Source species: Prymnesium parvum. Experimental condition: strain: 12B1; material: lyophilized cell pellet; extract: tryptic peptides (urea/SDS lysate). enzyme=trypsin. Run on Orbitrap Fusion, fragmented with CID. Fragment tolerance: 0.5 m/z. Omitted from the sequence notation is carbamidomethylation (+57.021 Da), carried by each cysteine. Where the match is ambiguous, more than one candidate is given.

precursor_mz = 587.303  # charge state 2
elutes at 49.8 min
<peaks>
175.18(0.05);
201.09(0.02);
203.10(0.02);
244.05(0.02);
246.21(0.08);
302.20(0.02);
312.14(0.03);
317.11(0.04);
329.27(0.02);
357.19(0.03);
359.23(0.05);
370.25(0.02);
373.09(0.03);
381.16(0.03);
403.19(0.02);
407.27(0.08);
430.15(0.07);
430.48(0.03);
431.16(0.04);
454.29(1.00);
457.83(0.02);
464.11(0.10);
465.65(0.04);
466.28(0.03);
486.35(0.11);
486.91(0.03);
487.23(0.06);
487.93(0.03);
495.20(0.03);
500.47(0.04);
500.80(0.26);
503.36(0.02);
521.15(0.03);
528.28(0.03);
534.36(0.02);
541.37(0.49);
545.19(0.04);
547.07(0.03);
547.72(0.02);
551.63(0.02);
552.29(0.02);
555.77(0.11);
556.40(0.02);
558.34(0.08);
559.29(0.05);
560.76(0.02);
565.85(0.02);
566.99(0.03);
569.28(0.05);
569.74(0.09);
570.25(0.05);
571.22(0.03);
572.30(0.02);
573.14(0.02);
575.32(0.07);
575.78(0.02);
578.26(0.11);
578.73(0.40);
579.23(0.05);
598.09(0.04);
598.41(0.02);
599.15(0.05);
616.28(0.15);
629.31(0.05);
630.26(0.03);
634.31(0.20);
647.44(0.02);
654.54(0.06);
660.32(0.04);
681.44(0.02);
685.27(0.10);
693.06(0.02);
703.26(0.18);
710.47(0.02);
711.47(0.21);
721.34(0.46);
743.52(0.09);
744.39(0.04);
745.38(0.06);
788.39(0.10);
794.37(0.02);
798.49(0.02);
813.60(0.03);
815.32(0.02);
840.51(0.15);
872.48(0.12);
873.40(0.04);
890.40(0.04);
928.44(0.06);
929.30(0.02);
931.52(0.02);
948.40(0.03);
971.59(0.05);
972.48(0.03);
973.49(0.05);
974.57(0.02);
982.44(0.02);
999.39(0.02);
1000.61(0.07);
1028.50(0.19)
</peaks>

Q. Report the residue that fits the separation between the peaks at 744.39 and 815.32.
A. Delta = 70.93; match: alanine (A) (residue mass 71.04).

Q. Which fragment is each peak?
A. b2+ (203.10); y2+ (246.21); b3+ (302.20); y3+ (359.23); y9++ (486.35); b5-NH3+ (528.28); y5-NH3+ (541.37); b5+ (545.19); y5+ (558.34); prec-H2O++ (578.73); b6+ (616.28); y6+ (629.31); y6+ isotope (630.26); y7+ (743.52); b7+ (744.39); b8+ (815.32); y8+ (872.48); y8+ isotope (873.40); b9+ (928.44); b9+ isotope (929.30); y9+ (971.59); y9+ isotope (972.48)

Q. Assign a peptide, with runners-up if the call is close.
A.
1) AMVENAQALAR (confidence 0.99)

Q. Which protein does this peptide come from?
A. fructose-bisphosphate aldolase (AB1Y20_021484, A0AB34JLC3), residues 196 to 206.

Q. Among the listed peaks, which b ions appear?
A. b2, b3, b5, b6, b7, b8 and b9.

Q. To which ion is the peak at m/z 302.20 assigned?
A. mz=302.20; ion=b3+; description=the first 3 residues (AMV), charge 1+